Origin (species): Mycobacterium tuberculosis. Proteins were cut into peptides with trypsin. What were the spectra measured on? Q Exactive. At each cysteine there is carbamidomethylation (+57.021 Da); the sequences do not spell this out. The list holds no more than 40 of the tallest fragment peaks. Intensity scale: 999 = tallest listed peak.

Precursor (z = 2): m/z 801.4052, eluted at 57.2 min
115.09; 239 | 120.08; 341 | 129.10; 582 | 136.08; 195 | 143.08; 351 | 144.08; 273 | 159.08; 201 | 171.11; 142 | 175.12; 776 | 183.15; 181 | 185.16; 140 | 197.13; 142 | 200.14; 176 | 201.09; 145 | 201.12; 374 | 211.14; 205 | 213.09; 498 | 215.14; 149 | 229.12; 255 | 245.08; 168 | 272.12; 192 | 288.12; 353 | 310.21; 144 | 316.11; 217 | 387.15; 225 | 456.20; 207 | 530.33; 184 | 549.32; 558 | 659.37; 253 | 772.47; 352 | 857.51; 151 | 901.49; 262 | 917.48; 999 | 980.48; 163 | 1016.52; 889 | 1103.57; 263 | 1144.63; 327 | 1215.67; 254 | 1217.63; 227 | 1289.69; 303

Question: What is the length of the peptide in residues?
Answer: Length: 14 residues.

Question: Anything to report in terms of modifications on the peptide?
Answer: The answer is no.

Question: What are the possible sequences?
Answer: AAEDAKDEIEELLR 99%

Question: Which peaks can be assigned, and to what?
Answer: 115.09 [a2], 143.08 [b2], 175.12 [y1], 272.12 [b3], 316.11 [int(AED)], 387.15 [b4], 530.33 [y4], 659.37 [y5], 772.47 [y6], 901.49 [y7], 1016.52 [y8], 1144.63 [y9], 1215.67 [y10]

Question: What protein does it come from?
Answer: Cell division protein FtsZ (ftsZ, P9WN95), residues 78 to 91.

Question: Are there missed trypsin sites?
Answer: 1 missed: after K6.